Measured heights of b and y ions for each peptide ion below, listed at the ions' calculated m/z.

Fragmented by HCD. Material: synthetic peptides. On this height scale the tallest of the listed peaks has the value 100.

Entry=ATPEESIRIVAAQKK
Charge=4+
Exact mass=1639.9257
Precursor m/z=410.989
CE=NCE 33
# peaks
147.113,83 y1
173.092,62 b2
237.655,6 y4++
253.169,2 y7+++
273.174,4 y5++
275.208,41 y2
371.908,4 y10+++
403.266,10 y3
457.301,10 y8++
474.303,22 y4
490.288,77 y13+++
499.269,5 b9++
513.843,8 y9++
545.341,27 y5
557.359,38 y10++
621.880,66 y11++
644.409,7 y6
686.401,100 y12++

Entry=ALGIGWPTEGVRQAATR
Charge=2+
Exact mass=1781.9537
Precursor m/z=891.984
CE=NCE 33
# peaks
175.119,100 y1
185.128,29 b2
242.150,87 b3
347.204,8 y3
355.234,8 b4
412.255,26 b5
418.241,18 y4
429.749,61 y8++
494.270,8 y9++
546.299,32 y5
593.320,58 y11++
598.335,55 b6
686.360,29 y12++
702.401,5 y6
714.871,42 y13++
771.413,21 y14++
799.924,47 y15++
856.466,16 y16++
858.490,50 y8
925.478,16 b9
1185.633,61 y11
1237.669,11 b12
1428.734,13 y13
1608.849,16 b16

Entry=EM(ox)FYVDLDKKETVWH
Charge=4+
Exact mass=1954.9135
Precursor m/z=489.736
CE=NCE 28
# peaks
156.077,55 y1
277.085,10 b2
309.840,5 y7+++
342.156,19 y2
348.182,1 y8+++
385.877,30 y9+++
400.208,4 y6++
424.154,10 b3
424.219,21 y10+++
441.224,5 y3
457.242,29 y11+++
464.256,30 y7++
511.596,37 y12+++
521.769,34 y8++
542.272,7 y4
560.619,82 y13+++
578.311,33 y9++
587.217,14 b4
609.631,3 y14+++
635.825,100 y10++
671.315,7 y5
685.359,69 y11++
766.891,17 y12++
799.410,6 y6
801.312,1 b6

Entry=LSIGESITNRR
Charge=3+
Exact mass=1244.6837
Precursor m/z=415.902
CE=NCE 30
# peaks
175.119,12 y1
201.123,12 b2
373.717,15 y6++
438.238,4 y7++
466.749,57 y8++
523.291,65 y9++
566.807,100 y10++
915.478,7 b9
932.491,3 y8

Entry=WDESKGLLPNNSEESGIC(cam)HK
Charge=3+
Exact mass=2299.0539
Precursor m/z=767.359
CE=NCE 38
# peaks
147.113,29 y1
284.172,74 y2
302.114,38 b2
431.156,22 b3
444.202,100 y3
557.286,17 y4
614.308,42 y5
701.340,89 y6
703.305,22 b6
800.368,25 b14++
816.389,32 b7
830.383,64 y7
929.473,39 b8
959.425,38 y8
1046.457,43 y9
1160.500,19 y10
1274.543,18 y11
1371.596,23 y12

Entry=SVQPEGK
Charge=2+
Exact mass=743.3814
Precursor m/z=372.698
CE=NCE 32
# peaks
147.113,12 y1
187.108,37 b2
204.134,80 y2
315.166,37 b3
333.177,23 y3
430.230,75 y4
541.262,100 b5
558.288,7 y5

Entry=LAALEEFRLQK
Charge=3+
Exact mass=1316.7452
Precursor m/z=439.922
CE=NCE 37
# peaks
147.113,24 y1
185.128,72 b2
256.166,15 b3
275.171,4 y2
346.216,4 y5++
388.255,7 y3
410.737,3 y6++
475.259,12 y7++
531.801,11 y8++
544.357,12 y4
567.319,3 y9++
602.838,2 y10++
691.425,55 y5
820.468,66 y6
930.504,1 b8
949.510,100 y7
1062.594,19 y8
1133.631,2 y9

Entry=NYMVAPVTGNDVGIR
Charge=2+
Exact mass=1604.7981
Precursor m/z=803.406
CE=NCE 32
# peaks
175.119,16 y1
278.114,35 b2
409.154,58 b3
444.293,13 y4
508.222,13 b4
514.280,10 y10++
579.260,6 b5
730.384,6 y7
831.432,13 y8
930.500,3 y9
1027.553,100 y10
1098.590,55 y11
1197.659,23 y12
1328.699,10 y13

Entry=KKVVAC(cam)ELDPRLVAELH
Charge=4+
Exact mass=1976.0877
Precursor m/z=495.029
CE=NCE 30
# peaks
129.102,4 b2++
156.077,24 y1
257.197,1 b2
269.161,4 y2
356.266,2 b3
408.226,2 b7++
455.334,3 b4
464.768,2 b8++
467.777,100 y8++
522.281,22 b9++
525.291,2 y9++
526.371,2 b5
581.833,3 y10++
646.354,3 y11++
686.402,1 b6
726.369,1 y12++
815.444,2 b7

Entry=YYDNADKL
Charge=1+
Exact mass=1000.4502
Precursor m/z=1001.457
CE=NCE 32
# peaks
260.197,100 y2
327.134,86 b2
375.224,70 y3
442.161,85 b3
446.261,47 y4
556.204,46 b4
560.304,69 y5
627.241,51 b5
675.331,58 y6
742.268,57 b6
838.394,38 y7

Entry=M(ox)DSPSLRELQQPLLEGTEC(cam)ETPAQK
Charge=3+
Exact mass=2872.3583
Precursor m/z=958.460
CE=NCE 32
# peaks
147.113,9 y1
263.070,46 b2
275.171,6 y2
346.208,5 y3
350.102,18 b3
443.261,100 y4
466.711,5 b8++
544.309,23 y5
587.282,15 b10++
651.311,38 b11++
673.352,5 y6
699.838,18 b12++
756.380,4 b13++
786.882,5 y14++
833.382,24 y7
932.414,9 b8
962.425,9 y8
1045.498,18 b9
1063.472,10 y9
1120.494,59 y10
1173.557,35 b10
1249.536,39 y11
1262.639,5 y22++
1301.615,68 b11
1362.621,30 y12
1475.705,4 y13
1572.757,16 y14

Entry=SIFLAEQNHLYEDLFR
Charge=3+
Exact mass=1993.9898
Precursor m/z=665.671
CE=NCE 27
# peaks
175.119,2 y1
201.123,30 b2
322.187,1 y2
348.192,17 b3
435.271,7 y3
461.276,2 b4
546.777,2 y8++
550.298,3 y4
603.799,3 y9++
658.835,2 b11++
667.828,4 y10++
679.341,4 y5
723.357,7 b12++
732.349,16 y11++
767.868,80 y12++
824.410,42 y13++
842.404,9 y6
897.944,100 y14++
954.486,1 y15++
955.488,5 y7
1092.547,3 y8
1206.590,2 y9

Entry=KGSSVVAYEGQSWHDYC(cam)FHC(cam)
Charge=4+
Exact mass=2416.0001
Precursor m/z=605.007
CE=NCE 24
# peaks
137.081,3 b3++
179.048,35 y1
279.666,7 b6++
315.184,10 b7++
316.107,4 y2
396.716,3 b8++
459.256,49 b5
461.237,4 b9++
463.176,2 y3
519.681,3 y7++
542.535,2 y12+++
558.325,60 b6
596.889,31 y13+++
612.721,8 y8++
620.568,5 y14+++
623.206,3 y4
629.362,88 b7
653.591,3 y15+++
656.237,16 y9++
720.266,7 y10++
748.777,100 y11++
792.425,28 b8
813.298,69 y12++
894.830,52 y13++
901.297,3 y6
930.349,33 y14++
1038.356,2 y7